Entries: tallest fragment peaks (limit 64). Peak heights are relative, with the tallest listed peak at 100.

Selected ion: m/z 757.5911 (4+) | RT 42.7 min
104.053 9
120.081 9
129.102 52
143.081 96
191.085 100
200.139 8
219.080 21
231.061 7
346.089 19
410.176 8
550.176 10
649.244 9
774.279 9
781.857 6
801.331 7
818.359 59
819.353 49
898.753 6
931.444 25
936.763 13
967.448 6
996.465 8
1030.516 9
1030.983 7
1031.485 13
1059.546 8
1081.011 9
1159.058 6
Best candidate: SMDDDFGVVKEEISDDN[+0.9840]AKLPC[+125.0477]FNGR
Posterior probability: 75%
Alternatives: none
Neutral mass: 3026.335 Da
Marked peaks: 191.085 [a2]; 818.359 [y6]; 931.444 [y7]; 219.080 [b2]; 346.089 [int. DDD]; 1031.485 [y17 2+]; 104.053 [immonium M]; 120.081 [immonium F]; 1081.011 [y18 2+]; 1059.546 [y8]; 200.139 [int. AK]; 231.061 [int. DD]; 801.331 [y6-NH3]; 781.857 [y13 2+]; 898.753 [y23 3+]; 1159.058 [y20 2+]; 967.448 [y16 2+]

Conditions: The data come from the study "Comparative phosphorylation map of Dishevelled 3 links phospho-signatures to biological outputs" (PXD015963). The sample originates from Homo sapiens. The study maps phosphorylation of human DVL3 induced by eight kinases (CK1ε, NEK2, PLK1, CK2α, RIPK4, PKCδ, TTBK2, Aurora A) to link phospho-signatures to function. FLAG-DVL3 was overexpressed in HEK293T cells alone (two controls per experiment) or with one kinase in three independent experiments. Immunoprecipitated DVL3 was analysed both unenriched (site occupancy) and after TiO2 phosphopeptide enrichment. Conditions of this sample: strain: HEK293T; material: cells, anti-FLAG immunoprecipitate (DVL3 gel band); genotype: FLAG-DVL3 overexpression; treatment: PLK1 co-expression; extract: unenriched digest. Digestion of the proteins employed trypsin. For these measurements the instrument was LTQ Orbitrap Elite and fragmentation was done by HCD.